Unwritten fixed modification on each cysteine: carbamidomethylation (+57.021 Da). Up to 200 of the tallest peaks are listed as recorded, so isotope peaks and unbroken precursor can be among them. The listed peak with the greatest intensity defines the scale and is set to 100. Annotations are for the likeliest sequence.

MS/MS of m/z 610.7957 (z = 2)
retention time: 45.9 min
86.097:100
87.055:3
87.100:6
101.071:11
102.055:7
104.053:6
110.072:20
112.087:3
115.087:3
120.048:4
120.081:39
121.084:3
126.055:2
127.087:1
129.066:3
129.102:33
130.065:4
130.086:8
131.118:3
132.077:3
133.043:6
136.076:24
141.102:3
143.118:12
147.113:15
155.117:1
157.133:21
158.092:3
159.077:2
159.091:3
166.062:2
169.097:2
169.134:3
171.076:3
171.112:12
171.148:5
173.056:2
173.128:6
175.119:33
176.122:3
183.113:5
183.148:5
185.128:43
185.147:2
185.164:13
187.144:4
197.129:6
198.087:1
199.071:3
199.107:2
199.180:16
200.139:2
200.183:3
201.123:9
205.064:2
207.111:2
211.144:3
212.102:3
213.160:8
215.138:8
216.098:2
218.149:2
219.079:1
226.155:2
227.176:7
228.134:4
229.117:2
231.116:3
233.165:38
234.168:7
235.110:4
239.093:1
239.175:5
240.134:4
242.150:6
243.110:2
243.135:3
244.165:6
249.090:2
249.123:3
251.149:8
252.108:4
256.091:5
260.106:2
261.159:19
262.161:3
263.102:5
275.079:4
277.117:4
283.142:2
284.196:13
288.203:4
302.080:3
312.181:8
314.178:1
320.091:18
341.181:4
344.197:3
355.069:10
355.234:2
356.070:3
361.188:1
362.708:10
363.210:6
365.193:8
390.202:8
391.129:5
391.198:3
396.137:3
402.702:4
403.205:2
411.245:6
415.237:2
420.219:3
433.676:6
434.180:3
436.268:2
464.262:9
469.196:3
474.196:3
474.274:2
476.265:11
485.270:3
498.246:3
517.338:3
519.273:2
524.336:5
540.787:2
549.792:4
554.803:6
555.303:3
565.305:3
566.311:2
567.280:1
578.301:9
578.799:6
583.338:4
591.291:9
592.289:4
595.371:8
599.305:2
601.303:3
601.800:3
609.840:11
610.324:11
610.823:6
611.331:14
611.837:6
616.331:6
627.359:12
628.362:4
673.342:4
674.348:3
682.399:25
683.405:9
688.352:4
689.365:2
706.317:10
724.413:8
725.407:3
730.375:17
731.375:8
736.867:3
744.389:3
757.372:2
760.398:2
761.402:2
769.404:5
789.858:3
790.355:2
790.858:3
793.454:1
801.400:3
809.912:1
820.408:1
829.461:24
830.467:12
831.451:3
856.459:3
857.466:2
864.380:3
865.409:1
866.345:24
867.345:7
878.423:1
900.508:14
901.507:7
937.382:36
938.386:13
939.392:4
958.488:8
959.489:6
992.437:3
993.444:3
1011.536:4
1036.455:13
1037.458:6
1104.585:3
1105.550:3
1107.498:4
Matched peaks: 175.119: y1 +R | 288.203: y2 +I | 476.265: y4 +GM | 591.291: y5 +D | 706.317: y6 +D | 866.345: y7 +C | 433.676: y7++ | 937.382: y8 +A | 469.196: y8++ | 1036.455: y9 +V | 1107.498: y10 +A | 185.128: b2 +LA | 284.196: b3 +V | 355.234: b4 +A | 158.092: y1-NH3 | 157.133: a2 | 242.150: int. AVA | 86.097: immonium L/I | 104.053: immonium M | 112.087: immonium R-NH3 | 133.043: immonium C(cam) | 87.100: immonium L/I M+1 | 176.122: y1 M+1 | 434.180: y7++ M+1 | 592.289: y5 M+1 | 867.345: y7 M+1 | 938.386: y8 M+1 | 939.392: y8 M+2 | 1037.458: y9 M+1
Candidate peptides:
1. LAVACDDGMIR 0.90
Modifications: only the fixed ones | Molecular formula: C49H85N15O17S2 | Precursor error: +6.5 ppm | Matched intensity: 29% | Bonds covered: 9 of 10 | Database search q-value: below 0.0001 | Measured neutral mass: 1219.577 Da
Another precursor seems to contribute: LFEVGGPPSSTK/2 at m/z 609.82, with 147.113: y1 | 261.159: b2 | 390.202: b3 | 519.273: y5 | 616.331: y6 | 730.375: y8 | 958.488: y10 | 1105.550: y11

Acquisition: Organism(s): Nasonia vitripennis. Protease used: trypsin. Which instrument? Q Exactive HF.